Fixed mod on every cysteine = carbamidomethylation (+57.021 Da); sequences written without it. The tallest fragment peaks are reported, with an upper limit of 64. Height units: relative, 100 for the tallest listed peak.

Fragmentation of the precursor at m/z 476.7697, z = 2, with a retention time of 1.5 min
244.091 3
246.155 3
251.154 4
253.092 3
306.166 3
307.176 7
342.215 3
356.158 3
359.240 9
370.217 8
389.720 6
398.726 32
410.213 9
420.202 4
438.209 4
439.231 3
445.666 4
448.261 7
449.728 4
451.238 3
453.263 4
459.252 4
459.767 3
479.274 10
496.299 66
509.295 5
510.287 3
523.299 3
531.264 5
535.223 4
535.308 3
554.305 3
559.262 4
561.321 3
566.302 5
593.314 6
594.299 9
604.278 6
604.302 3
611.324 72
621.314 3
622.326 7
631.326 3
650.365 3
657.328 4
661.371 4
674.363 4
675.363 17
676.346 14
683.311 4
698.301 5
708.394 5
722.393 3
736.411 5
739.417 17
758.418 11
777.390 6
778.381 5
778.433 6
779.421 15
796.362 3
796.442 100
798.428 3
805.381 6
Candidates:
#1 GVGKDHLAR: high, 99%
Mods: none; Formula: C40H69N15O12; Monoisotopic mass: 951.5250 Da; Precursor error: -0.2 ppm; Share of listed intensity explained: 65%; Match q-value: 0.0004; Precursor neutral mass: 951.525 Da
Annotated peaks:
796.442: y7
611.324: y5
496.299: y4
398.726: y7++
739.417: y6
779.421: y7-NH3
479.274: y4-NH3
359.240: y3
594.299: b6
370.217: y6++
448.261: y8++
389.720: b8++
778.433: b8
593.314: y5-H2O
566.302: a6
438.209: GKDH internal
722.393: y6-NH3
439.231: b5-H2O
342.215: b4
253.092: DH internal
246.155: y2
306.166: y5++

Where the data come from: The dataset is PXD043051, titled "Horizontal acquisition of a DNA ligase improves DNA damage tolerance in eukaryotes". The origin of the sample is Adineta vaga. Experimental condition: material: whole animal soluble protein extract. The peptides result from digestion with trypsin. Measured on timsTOF Pro.